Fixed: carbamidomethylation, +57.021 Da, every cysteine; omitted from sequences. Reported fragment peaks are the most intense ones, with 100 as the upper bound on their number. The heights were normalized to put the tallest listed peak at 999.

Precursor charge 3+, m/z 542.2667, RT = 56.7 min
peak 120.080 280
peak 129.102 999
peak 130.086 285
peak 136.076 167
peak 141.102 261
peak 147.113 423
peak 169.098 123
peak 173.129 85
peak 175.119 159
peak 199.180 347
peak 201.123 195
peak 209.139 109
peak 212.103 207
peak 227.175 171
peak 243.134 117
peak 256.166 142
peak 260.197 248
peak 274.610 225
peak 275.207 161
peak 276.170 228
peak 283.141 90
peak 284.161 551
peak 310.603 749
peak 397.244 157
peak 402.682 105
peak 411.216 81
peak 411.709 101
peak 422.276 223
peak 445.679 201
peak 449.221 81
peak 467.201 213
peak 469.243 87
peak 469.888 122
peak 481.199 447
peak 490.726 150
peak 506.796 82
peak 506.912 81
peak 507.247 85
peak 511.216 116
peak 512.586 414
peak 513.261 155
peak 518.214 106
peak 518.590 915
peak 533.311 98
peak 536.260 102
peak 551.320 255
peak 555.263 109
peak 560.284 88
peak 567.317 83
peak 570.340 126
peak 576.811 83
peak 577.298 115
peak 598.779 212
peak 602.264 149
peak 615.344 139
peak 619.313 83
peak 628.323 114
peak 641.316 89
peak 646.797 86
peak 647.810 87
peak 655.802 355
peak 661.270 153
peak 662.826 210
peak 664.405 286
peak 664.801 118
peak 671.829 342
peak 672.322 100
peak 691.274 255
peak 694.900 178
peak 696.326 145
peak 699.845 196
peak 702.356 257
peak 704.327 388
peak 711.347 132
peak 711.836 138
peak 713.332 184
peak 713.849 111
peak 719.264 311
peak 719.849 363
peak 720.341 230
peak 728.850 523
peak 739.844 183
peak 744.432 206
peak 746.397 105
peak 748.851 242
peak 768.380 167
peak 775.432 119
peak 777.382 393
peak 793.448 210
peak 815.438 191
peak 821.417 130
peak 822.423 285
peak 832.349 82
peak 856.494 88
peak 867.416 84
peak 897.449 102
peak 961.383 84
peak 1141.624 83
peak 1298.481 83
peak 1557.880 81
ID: APNSPDVLEIEFKK and a calcium ion in place of two protons (+37.947 Da), position not fixed by the fragments
Certainty: probable
From protein: Argininosuccinate synthase (Ass1, P16460)
Position in protein: 216-229
Organism: Mus musculus
Fragment matches: 129.102 is y1-H2O, 518.590 is y13+++, 728.850 is y12++, 147.113 is y1, 777.382 is y13++, 719.849 is y12-H2O++, 671.829 is y11++, 719.264 is b7, 664.405 is y5, 130.086 is y1-NH3, 120.080 is imm F, 141.102 is a2, 551.320 is y4, 691.274 is a7, 720.341 is y12-NH3++, 422.276 is y3, 662.826 is y11-H2O++, 793.448 is y6, 739.844 is b13++, 768.380 is y13-H2O++, 275.207 is y2, 169.098 is b2, 775.432 is y6-H2O, 628.323 is y10++, 536.260 is parent-H2O+++, 533.311 is y4-H2O, 283.141 is b3, 961.383 is b9, 619.313 is y10-H2O++, 832.349 is b8, 449.221 is b5-H2O

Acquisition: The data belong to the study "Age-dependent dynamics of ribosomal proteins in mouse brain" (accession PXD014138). The sample comes from Mus musculus. Conditions of this sample: strain: CD-1 IGS. Protein digestion was performed with trypsin. Note that the instrument was Orbitrap Fusion.